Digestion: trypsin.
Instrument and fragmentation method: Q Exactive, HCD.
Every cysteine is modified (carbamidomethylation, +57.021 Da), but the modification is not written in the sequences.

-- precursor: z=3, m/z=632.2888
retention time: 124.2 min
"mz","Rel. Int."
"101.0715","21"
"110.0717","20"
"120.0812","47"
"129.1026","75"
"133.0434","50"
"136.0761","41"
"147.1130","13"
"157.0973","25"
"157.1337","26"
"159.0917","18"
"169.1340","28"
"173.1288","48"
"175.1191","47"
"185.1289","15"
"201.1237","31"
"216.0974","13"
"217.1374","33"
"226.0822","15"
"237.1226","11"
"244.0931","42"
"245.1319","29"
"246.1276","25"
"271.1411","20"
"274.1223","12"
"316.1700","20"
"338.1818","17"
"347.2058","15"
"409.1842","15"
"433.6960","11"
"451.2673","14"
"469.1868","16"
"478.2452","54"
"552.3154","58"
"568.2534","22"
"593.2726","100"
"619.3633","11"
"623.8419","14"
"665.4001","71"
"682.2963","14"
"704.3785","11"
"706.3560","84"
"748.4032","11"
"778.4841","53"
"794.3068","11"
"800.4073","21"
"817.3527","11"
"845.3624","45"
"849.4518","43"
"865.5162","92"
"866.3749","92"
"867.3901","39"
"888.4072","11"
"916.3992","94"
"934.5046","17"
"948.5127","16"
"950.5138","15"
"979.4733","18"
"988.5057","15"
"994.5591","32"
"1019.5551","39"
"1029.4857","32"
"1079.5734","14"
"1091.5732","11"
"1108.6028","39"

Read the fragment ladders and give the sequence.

The precursor m/z of 632.2888 at charge 3+ translates to a neutral mass of 1893.845 Da.

Reading the y ions from the C-terminus, with water plus a proton (19.018) as the start:
y1 175.1191: +156.1013 = R
y3 347.2058: +172.0867 = a mass that would fit A + T
y4 478.2452: +131.0394 = M
y5 593.2726: +115.0274 = D
y6 706.3560: +113.0834 = L/I
y8 979.4733: +273.1173 = a mass that would fit C(+57.02) + L/I, or S + W
Going from the last y ion to the whole peptide (MH+): 915.38 = an open gap

b ladder, starting at 1.007 for a proton, read from the N-terminus:
b 469.1868: +468.1795 = an open gap
b 568.2534: +99.0666 = V
b 682.2963: +114.0429 = tentatively N, or G + G
b 845.3624: +163.0661 = Y
b 916.3992: +71.0368 = A
b 1029.4857: +113.0865 = L/I

Across the two ladders, b 1029.4857 to the complement of y 706.3560: 160.02 = C(+57.02)

The steps fix [468.1795]V[114.0429]YALCLDM[172.0867]R, where a mass stands for residues that they leave open. L stands for leucine or isoleucine, which have the same mass.

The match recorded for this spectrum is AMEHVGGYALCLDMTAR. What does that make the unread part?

Gap 468.1795 -> AMEH (468.179)
Gap 114.0429 -> GG (114.043)
Gap 172.0867 -> TA (172.085)
The whole peptide comes to 1893.854 Da, against 1893.845 measured.

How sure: 0.99
Fragment assignments: 175.12 is y1 | 347.21 is y3 | 478.25 is y4 | 593.27 is y5 | 706.36 is y6 | 433.70 is y7^2 | 979.47 is y8 | 469.19 is b4 | 568.25 is b5 | 682.30 is b7 | 845.36 is b8 | 916.40 is b9 | 1029.49 is b10 | 888.41 is a9 | 110.07 is imm. H | 133.04 is imm. C(cam) | 136.08 is imm. Y